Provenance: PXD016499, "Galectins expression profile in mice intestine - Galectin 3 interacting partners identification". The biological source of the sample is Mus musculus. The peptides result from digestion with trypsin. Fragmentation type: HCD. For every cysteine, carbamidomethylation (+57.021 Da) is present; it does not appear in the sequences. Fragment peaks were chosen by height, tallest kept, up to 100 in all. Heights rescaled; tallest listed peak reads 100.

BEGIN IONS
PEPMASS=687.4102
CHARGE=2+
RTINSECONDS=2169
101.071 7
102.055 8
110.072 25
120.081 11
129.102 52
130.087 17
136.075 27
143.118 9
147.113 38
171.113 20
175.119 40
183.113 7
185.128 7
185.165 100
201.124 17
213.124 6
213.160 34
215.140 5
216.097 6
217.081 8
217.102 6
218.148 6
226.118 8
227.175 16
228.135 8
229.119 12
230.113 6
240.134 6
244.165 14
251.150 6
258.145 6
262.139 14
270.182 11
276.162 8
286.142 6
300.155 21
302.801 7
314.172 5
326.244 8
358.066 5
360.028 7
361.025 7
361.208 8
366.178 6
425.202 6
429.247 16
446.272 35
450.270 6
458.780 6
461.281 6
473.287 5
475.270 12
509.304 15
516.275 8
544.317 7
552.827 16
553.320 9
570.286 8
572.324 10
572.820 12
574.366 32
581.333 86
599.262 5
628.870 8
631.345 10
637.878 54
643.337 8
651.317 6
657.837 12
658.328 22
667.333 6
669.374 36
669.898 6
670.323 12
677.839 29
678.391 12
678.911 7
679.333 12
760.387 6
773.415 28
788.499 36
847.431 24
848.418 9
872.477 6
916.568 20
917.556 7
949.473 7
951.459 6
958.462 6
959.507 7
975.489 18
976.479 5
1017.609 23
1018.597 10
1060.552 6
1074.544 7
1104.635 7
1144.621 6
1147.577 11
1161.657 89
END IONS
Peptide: VIGSTQTIKGITR, 99%
Mods: none
Formula: C59H108N18O19
Precursor mass error: +1.5 ppm
Matched intensity: 46%
From protein: Carboxylic ester hydrolase (Ces2g, E9PV38)
Position in protein: 354-366
Protein's organism: Mus musculus
Precursor neutral mass: 1372.806 Da
Interpreted peaks: imm Q = 101.071; int. IG-CO = 143.118; int. IG = 171.113; y1 = 175.119; a2 = 185.165; b2 = 213.160; int. TI = 215.140; int. TQ = 230.113; int. IGS-H2O = 240.134; int. IGS = 258.145; b3 = 270.182; y4-NH3 = 429.247; y4 = 446.272; y8-NH3^2 = 450.270; y8^2 = 458.780; y9^2 = 509.304; y10^2 = 552.827; y11-H2O^2 = 572.324; y11-NH3^2 = 572.820; y5 = 574.366; y11^2 = 581.333; y12-H2O^2 = 628.870; y12^2 = 637.878; y7 = 788.499; y9 = 1017.609; y10 = 1104.635; y11-NH3 = 1144.621; y11 = 1161.657